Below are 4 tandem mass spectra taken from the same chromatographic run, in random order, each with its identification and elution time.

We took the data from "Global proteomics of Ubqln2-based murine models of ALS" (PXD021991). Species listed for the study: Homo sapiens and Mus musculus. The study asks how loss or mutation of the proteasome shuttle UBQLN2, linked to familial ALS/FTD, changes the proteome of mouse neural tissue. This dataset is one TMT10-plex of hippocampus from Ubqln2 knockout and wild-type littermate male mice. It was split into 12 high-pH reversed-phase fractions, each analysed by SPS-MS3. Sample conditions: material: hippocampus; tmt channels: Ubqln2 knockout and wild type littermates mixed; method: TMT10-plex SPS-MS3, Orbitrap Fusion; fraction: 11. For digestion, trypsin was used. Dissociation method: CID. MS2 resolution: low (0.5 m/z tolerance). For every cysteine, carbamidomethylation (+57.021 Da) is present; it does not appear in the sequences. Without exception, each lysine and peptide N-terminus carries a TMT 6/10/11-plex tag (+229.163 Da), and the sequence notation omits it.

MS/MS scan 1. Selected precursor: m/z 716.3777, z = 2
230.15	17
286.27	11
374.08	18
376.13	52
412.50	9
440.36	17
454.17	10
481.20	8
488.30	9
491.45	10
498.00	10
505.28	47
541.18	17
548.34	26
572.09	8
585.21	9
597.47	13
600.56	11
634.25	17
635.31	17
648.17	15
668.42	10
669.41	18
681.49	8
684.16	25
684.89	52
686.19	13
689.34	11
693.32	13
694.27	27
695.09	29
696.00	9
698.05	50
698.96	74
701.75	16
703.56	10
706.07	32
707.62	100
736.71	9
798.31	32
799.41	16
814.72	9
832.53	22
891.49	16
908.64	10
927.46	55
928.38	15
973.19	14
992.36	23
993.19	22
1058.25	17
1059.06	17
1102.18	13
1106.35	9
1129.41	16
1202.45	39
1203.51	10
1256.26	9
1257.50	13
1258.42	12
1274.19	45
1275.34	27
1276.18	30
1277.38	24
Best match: PLTQEEMAQR (confidence 99%)
What each peak is:
y3 374.08
y4 505.28
y5 634.25
y7 891.49
y8 992.36
b2 440.36
b3 541.18
b4 669.41
b5 798.31
b6 927.46
b8 1129.41
b9 1257.50
p-H2O++ 707.62
b5 M+1 799.41
b6 M+1 928.38
b9 M+1 1258.42
tR = 46.1 min

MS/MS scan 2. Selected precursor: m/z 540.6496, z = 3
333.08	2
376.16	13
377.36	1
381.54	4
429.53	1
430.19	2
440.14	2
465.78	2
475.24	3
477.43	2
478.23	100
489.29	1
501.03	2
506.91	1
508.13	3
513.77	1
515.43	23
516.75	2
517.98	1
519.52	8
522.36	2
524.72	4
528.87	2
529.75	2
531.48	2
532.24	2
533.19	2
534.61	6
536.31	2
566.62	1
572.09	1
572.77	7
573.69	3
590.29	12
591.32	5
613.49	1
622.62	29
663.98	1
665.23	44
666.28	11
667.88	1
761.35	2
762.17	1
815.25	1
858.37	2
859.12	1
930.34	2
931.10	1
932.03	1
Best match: PLPQPPPQCK (confidence 99%)
What each peak is:
y1 376.16
y4 761.35
y6++ 478.23
b4 665.23
b9++ 622.62
y1 M+1 377.36
b4 M+1 666.28
y4 M+1 762.17
tR = 74.0 min

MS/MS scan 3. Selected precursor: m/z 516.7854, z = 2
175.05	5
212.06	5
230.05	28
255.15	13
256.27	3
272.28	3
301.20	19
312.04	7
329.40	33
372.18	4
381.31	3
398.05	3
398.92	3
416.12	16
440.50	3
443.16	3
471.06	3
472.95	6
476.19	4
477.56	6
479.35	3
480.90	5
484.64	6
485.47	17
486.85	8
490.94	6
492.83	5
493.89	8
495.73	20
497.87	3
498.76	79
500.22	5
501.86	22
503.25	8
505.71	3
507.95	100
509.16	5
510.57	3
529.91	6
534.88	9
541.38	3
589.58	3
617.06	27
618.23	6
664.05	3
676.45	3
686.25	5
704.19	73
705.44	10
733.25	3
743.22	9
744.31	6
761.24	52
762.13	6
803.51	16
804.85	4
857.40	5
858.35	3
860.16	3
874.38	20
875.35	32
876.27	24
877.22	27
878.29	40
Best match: VSSNSGPR (confidence 99%)
What each peak is:
y1 175.05
y7 704.19
b3 503.25
b6 761.24
y2-NH3 255.15
y3-NH3 312.04
b6-H2O 743.22
a1 301.20
b1 or y3 329.40
y4 or b2 416.12
y6 or b4 617.06
p-H2O++ 507.95
b6 M+1 762.13
tR = 7.5 min

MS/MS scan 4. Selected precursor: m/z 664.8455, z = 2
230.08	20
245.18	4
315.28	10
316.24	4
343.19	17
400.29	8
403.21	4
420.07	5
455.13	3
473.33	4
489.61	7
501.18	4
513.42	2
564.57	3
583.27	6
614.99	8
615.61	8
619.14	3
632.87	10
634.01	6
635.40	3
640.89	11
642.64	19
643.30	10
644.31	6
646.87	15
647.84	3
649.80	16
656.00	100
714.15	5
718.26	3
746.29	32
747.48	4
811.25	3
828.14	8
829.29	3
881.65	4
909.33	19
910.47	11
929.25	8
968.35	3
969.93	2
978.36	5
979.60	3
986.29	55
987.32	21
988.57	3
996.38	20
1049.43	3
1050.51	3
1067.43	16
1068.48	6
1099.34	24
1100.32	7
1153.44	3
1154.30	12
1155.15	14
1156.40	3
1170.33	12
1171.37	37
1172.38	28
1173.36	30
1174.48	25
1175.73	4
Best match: LGTNMYSASR (confidence 99%)
What each peak is:
y4 420.07
y5 583.27
y6 714.15
y8 929.25
y9 986.29
b1 343.19
b2 400.29
b3 501.18
b5 746.29
b6 909.33
b7 996.38
b8 1067.43
y7-NH3 811.25
y9-H2O 968.35
b7-H2O 978.36
b8-H2O 1049.43
b8-NH3 1050.51
a1 315.28
a3 473.33
a5 718.26
p-H2O++ 656.00
b5 M+1 747.48
b6 M+1 910.47
y9 M+1 987.32
b8 M+1 1068.48
tR = 52.5 min